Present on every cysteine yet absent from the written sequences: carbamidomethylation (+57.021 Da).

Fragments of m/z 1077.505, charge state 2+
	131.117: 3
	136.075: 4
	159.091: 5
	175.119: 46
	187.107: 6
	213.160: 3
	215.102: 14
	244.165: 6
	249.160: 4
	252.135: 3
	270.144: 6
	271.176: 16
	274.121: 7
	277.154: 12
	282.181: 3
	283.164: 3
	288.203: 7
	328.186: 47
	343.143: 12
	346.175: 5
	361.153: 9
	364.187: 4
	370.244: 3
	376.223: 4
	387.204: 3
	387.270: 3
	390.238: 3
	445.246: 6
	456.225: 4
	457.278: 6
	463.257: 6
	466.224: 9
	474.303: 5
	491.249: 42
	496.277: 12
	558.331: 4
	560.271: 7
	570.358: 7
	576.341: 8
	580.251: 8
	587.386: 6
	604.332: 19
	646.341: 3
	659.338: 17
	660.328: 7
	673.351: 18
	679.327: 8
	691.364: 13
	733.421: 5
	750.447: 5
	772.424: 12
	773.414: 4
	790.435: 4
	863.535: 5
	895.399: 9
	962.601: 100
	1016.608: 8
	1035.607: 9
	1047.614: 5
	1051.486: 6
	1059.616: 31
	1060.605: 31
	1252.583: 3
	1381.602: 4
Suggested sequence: LCSLWLENSGVSEVNGMMK, 90%
Formula: C91H148N24O30S3
Theoretical neutral mass: 2152.9955 Da
Backbone bonds with an ion: 10 of 18
Residues the ladder does not order: L1-C2, L4-W5, N8-S9, G10-V11, S12-E13, G16-K19
Annotation: imm(W) (159.091), b2 (274.121), b3-18 (343.143), b3 (361.153), b4-18 (456.225), y4 (466.224), y5 (580.251), b5 (660.328), y6 (679.327), b6 (773.414), y8 (895.399), y10 (1051.486), y12 (1252.583), y13 (1381.602)

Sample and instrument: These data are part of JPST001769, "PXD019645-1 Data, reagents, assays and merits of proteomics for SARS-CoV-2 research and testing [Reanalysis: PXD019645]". Peptides were generated by digestion with trypsin. Instrument: Orbitrap Fusion Lumos.